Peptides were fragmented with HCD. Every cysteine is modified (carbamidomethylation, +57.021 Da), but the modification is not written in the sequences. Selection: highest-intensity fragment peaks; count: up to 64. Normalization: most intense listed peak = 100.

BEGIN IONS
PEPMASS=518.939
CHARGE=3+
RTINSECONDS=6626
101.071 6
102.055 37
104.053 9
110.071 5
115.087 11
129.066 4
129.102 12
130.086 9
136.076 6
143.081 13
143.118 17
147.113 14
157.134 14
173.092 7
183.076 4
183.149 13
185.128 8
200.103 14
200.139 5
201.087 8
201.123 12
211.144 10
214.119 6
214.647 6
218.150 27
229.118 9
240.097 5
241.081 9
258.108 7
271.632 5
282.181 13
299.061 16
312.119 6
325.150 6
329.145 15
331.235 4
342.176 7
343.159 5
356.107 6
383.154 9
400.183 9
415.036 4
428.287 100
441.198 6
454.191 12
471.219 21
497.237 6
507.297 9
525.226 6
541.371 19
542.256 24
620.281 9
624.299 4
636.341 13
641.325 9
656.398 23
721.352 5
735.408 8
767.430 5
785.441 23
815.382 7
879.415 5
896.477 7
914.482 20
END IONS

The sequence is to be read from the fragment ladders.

Since the precursor at m/z 518.939 has charge 3+, its neutral mass is 1553.795 Da.

y series, read from the C-terminus, starting from water plus a proton (19.018):
y1 147.113: +128.095 = K
y2 218.150: +71.037 = A
y3 331.235: +113.085 = L/I
y4 428.287: +97.052 = P
y5 541.371: +113.084 = L/I
y6 656.398: +115.027 = D
y7 785.441: +129.043 = E
y8 914.482: +129.041 = E
What remains between the final y ion and the whole peptide (MH+)? 640.32 = a gap that this step does not resolve

With a proton (1.007) as the starting point, the b ladder from the N-terminus reads:
b2 143.081: +142.074 = a mass that would fit A + A
b3 214.119: +71.038 = A
b4 342.176: +128.057 = Q
b5 471.219: +129.043 = E
b6 542.256: +71.037 = A
b7 641.325: +99.069 = V

Sequence with mass gaps: <gap 142.074>AQEAVEEDLPLAK. Any L could be I.

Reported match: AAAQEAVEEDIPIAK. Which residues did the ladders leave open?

142.074: AA, 142.074 by calculation
Calculated mass 1553.794 Da; observed 1553.795 Da.

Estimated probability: 99%
Peaks accounted for: immonium Q = 101.071; immonium E = 102.055; a2 = 115.087; y1-H2O = 129.102; y1-NH3 = 130.086; b2 = 143.081; y1 = 147.113; IA-CO internal = 157.134; EA-CO internal = 173.092; EA-H2O internal = 183.076; IP-CO internal = 183.149; IA internal = 185.128; AQ internal = 200.103; y2-H2O = 200.139; EA internal = 201.087; y2-NH3 = 201.123; IP internal = 211.144; b3 = 214.119; y4^2+ = 214.647; y2 = 218.150; VE internal = 229.118; QE-H2O internal = 240.097; QE internal = 258.108; PIA internal = 282.181; b4-NH3 = 325.150; AQE internal = 329.145; y3 = 331.235; b4 = 342.176; AAQE internal = 400.183; y4 = 428.287; b5-NH3 = 454.191; b5 = 471.219; b6-NH3 = 525.226; y5 = 541.371; b6 = 542.256; b7-NH3 = 624.299; b7 = 641.325; y6 = 656.398; y7-H2O = 767.430; y7 = 785.441; y8-H2O = 896.477; y8 = 914.482